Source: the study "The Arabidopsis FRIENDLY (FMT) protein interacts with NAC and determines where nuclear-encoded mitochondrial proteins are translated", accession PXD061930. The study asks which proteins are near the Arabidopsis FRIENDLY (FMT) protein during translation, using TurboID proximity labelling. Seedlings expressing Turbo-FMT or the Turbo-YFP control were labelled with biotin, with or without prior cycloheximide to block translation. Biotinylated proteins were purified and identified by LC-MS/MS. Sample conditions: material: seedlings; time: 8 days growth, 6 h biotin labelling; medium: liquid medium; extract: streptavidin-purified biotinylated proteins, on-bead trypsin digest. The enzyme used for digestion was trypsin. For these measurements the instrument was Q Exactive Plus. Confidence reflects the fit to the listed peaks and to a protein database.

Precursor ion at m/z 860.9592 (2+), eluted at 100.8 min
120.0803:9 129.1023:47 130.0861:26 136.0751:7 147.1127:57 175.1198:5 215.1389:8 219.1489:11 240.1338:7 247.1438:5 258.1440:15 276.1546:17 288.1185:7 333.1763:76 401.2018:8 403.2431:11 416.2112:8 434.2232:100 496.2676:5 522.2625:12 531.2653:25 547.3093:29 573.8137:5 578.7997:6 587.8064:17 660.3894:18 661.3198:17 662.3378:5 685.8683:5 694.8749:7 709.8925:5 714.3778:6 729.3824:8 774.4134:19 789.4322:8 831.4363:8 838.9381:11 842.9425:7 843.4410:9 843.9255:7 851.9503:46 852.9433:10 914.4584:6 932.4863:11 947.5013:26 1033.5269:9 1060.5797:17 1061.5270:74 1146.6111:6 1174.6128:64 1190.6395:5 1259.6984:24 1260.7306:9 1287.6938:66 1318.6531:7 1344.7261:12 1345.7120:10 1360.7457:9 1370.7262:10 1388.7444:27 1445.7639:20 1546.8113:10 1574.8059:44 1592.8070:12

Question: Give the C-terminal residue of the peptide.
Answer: Residue: lysine (K).

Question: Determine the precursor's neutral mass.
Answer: 1719.904 Da, which is the difference m/z − 1.00728 multiplied by 2.

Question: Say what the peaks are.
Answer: 147.1127 y1 +K | 276.1546 y2 +E | 333.1763 y3 +G | 434.2232 y4 +T | 547.3093 y5 +L | 660.3894 y6 +L | 789.4322 y7 +E | 947.5013 y9 +GT | 1060.5797 y10 +L | 247.1438 b2 +FV | 403.2431 b3 +R | 774.4134 b6 +EEL | 831.4363 b7 +G | 932.4863 b8 +T | 1061.5270 b9 +E | 531.2653 b9++ | 1174.6128 b10 +L | 587.8064 b10++ | 1287.6938 b11 +L | 1388.7444 b12 +T | 694.8749 b12++ | 1445.7639 b13 +G | 1574.8059 b14 +E | 129.1023 y1-H2O | 130.0861 y1-NH3 | 258.1440 y2-H2O | 416.2112 y4-H2O | 729.3824 y13-NH3++ | 522.2625 b9-H2O++ | 578.7997 b10-H2O++ | 1370.7262 b12-H2O | 685.8683 b12-H2O++ | 714.3778 b13-H2O++ | 219.1489 a2 | 1033.5269 a9 | 1146.6111 a10 | 1259.6984 a11 | 1360.7457 a12 | 1546.8113 a14 | 851.9503 parent-H2O++ | 215.1389 internal-LT | 288.1185 internal-GTE | 401.2018 internal-ELGT | 120.0803 imm(F)

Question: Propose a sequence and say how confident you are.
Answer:
1) FVREELGTELLTGEK (prob. 99%)

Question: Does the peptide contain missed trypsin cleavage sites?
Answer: 1, C-terminal to R3.